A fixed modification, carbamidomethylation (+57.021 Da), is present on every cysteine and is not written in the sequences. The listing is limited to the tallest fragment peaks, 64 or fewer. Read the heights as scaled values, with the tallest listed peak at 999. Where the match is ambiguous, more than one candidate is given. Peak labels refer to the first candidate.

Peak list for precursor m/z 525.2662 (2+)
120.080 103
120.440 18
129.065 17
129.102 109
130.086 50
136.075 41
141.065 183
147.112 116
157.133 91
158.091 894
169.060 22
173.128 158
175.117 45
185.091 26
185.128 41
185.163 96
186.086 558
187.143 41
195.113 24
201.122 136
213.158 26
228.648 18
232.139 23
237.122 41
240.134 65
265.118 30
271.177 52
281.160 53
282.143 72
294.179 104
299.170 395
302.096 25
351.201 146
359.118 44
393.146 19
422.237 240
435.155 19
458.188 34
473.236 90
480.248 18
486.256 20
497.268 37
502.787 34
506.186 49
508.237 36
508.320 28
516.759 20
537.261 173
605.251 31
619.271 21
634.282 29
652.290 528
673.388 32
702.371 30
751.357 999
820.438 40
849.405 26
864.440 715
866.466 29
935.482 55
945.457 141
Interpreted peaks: immonium F at 120.080 | int. AG at 129.065 | y1-H2O at 129.102 | y1-NH3 at 130.086 | y1 at 147.112 | int. AL-CO at 157.133 | a2 at 158.091 | b2-NH3 at 169.060 | int. AL at 185.128 | int. LV-CO at 185.163 | b2 at 186.086 | int. LV at 213.158 | a3 at 271.177 | b3-H2O at 281.160 | b3-NH3 at 282.143 | y2 at 294.179 | b3 at 299.170 | int. DDA at 302.096 | y3 at 351.201 | int. DDAG at 359.118 | y4 at 422.237 | y5 at 537.261 | y6-H2O at 634.282 | y6 at 652.290 | y7 at 751.357 | y8 at 864.440 | y9 at 935.482
Peptide matches:
* NALVDDAGFK - secure, 99%
Formula: C46H72N12O16 | Calculated monoisotopic mass: 1048.5189 Da | Mass error: -1.0 ppm | Explained intensity: 78% | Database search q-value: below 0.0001 | Measured neutral mass: 1048.518 Da | Residues the ladder does not order: none

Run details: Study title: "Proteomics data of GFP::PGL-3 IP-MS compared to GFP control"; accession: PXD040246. This sample is of Caenorhabditis elegans origin. Experimental condition: material: embryos; treatment: heat stress (26 °C); extract: GFP-Trap immunoprecipitation. Digestion of the proteins employed trypsin. Tandem mass spectra were obtained on Orbitrap Exploris 480 by means of HCD fragmentation.